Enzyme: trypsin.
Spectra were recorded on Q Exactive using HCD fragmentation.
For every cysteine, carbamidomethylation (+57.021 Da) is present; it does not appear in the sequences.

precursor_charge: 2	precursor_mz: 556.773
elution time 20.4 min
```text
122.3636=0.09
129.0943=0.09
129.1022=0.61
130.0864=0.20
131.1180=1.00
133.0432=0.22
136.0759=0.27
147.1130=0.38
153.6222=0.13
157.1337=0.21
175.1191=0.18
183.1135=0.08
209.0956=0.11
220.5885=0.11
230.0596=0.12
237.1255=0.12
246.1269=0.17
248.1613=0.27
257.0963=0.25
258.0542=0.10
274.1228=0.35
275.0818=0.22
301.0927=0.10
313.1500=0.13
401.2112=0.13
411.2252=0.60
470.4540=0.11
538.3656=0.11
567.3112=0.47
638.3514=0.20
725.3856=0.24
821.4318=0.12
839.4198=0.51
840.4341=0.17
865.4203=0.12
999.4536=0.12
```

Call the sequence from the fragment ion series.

The precursor m/z of 556.773 at charge 2+ translates to a neutral mass of 1111.531 Da.

The y series goes from the C-terminus, and its starting value is water plus a proton (19.018):
y1 147.1130: +128.0952 = K
y2 248.1613: +101.0483 = T
y3 411.2252: +163.0639 = Y
y(n) 567.3112: +156.0860 = a gap, perhaps R, or G + V
y(n) 638.3514: +71.0402 = A
y(n) 725.3856: +87.0342 = S
y(n) 839.4198: +114.0342 = N
y(n) 999.4536: +160.0338 = C(+57.02)
From the end of the y ladder to the whole peptide (MH+): 113.09 = L/I

Reading, N- to C-terminus: LCNSA<156.0860>YTK (unresolved stretches are given as masses). Mass does not tell L from I, so L stands for either.

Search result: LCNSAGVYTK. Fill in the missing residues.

156.0860: GV, 156.090 by calculation
Total: 1111.533 Da calculated, 1111.531 Da from the precursor.

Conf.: secure
What each peak is:
| m/z | ion |
|---|---|
| 147.1130 | y1 |
| 248.1613 | y2 |
| 411.2252 | y3 |
| 567.3112 | y5 |
| 638.3514 | y6 |
| 725.3856 | y7 |
| 839.4198 | y8 |
| 999.4536 | y9 |
| 274.1228 | b2 |
| 129.1022 | y1-H2O |
| 130.0864 | y1-NH3 |
| 246.1269 | a2 |
| 275.0818 | internal CN |
| 133.0432 | imm. C(cam) |
| 136.0759 | imm. Y |